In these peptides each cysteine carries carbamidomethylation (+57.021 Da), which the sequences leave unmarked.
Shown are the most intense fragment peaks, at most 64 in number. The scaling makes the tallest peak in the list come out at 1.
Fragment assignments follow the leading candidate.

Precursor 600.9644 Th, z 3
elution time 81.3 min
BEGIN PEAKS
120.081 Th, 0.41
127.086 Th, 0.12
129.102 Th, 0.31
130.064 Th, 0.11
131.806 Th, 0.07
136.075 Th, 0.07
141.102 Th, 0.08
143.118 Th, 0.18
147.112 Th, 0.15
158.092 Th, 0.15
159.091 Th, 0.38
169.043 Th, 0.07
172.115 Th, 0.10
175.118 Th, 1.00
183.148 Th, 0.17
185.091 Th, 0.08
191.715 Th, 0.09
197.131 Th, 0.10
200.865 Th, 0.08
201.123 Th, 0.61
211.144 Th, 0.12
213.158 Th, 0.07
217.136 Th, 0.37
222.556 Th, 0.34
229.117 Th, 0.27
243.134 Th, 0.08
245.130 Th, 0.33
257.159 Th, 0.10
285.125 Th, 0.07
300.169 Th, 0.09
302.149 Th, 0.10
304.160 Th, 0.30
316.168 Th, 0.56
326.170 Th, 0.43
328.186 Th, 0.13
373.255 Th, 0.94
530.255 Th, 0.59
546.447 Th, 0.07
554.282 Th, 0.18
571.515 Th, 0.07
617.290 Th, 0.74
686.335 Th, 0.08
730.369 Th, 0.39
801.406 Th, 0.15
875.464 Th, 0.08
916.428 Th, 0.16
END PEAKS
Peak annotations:
- y1-NH3, 158.092
- y1, 175.118
- int. PL-CO, 183.148
- int. SP, 185.091
- int. LS, 201.123
- int. PL, 211.144
- a2, 217.136
- int. LD, 229.117
- b2, 245.130
- y2, 304.160
- b3, 316.168
- int. PLD, 326.170
- y4, 530.255
- int. PLDLD, 554.282
- y5, 617.290
- y6, 730.369
- y7, 801.406
- y8, 916.428
Top hit: MLAMPLDLDALSPEER
Confidence in the match: confident, 99%
PTMs: none; Elemental formula: C77H129N19O26S2; Bonds covered: 9 of 15; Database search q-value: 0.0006

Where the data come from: The sample comes from Mus musculus. Recorded for this sample: material: male germ cells; fraction: fraction 2. Digested with trypsin. The mass spectrometer used was Q Exactive HF, with HCD as the fragmentation method.